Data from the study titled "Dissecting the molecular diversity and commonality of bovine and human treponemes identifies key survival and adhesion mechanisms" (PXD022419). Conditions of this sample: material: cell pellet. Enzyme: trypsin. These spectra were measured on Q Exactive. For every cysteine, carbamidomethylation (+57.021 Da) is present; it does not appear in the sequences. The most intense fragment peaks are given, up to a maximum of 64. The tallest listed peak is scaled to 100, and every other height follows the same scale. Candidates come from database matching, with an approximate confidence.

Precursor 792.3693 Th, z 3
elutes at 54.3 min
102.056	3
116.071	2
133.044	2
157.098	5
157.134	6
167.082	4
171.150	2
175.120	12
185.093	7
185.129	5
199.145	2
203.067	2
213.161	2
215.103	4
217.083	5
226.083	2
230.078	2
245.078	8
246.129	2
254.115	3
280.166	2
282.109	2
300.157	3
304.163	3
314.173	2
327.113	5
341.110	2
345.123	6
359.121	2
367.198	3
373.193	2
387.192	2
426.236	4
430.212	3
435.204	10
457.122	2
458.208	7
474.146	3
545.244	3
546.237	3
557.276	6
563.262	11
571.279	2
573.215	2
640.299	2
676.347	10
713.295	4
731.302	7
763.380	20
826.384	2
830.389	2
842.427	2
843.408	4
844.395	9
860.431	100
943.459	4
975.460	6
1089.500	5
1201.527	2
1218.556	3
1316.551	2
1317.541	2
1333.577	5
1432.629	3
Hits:
1. LADSPSCIVVDENDPSLQMER (confidence 99%)
PTMs: only the fixed ones; Monoisotopic mass: 2374.0781 Da; Share of listed intensity explained: 92%; Bonds covered: 18 of 20; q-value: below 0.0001; Order not fixed by the main ion series: L1-A2, P5-S6
Fragment assignments:
102.056	3 (imm(E))
116.071	2 (?)
133.044	2 (imm(C(cam)))
157.098	5 (int(SP-CO))
157.134	6 (a2)
167.082	4 (int(SP-H2O))
171.150	2 (int(VV-CO))
175.120	12 (y1)
185.093	7 (int(SP))
185.129	5 (b2)
199.145	2 (int(VV))
203.067	2 (int(DS))
213.161	2 (int(IV))
215.103	4 (int(VD))
217.083	5 (int(DE-CO))
226.083	2 (?)
230.078	2 (int(ND))
245.078	8 (int(DE))
246.129	2 (?)
254.115	3 (?)
280.166	2 (?)
282.109	2 (?)
300.157	3 (b3)
304.163	3 (y2)
314.173	2 (int(VVD))
327.113	5 (int(PSC-H2O))
341.110	2 (int(DEN-H2O))
345.123	6 (int(PSC))
359.121	2 (int(DEN))
367.198	3 (?)
373.193	2 (y6-H2O^2+)
387.192	2 (b4)
426.236	4 (int(PSLQ))
430.212	3 (?)
435.204	10 (y3)
457.122	2 (?)
458.208	7 (int(PSCI))
474.146	3 (int(DEND))
545.244	3 (?)
546.237	3 (y4-NH3)
557.276	6 (int(PSCIV))
563.262	11 (y4)
571.279	2 (b6)
573.215	2 (?)
640.299	2 (?)
676.347	10 (y5)
713.295	4 (b7-H2O)
731.302	7 (b7)
763.380	20 (y6)
826.384	2 (b8-H2O)
830.389	2 (?)
842.427	2 (y7-H2O)
843.408	4 (y7-NH3)
844.395	9 (b8)
860.431	100 (y7)
943.459	4 (b9)
975.460	6 (y8)
1089.500	5 (y9)
1201.527	2 (y10-NH3)
1218.556	3 (y10)
1316.551	2 (y11-NH3)
1317.541	2 (?)
1333.577	5 (y11)
1432.629	3 (y12)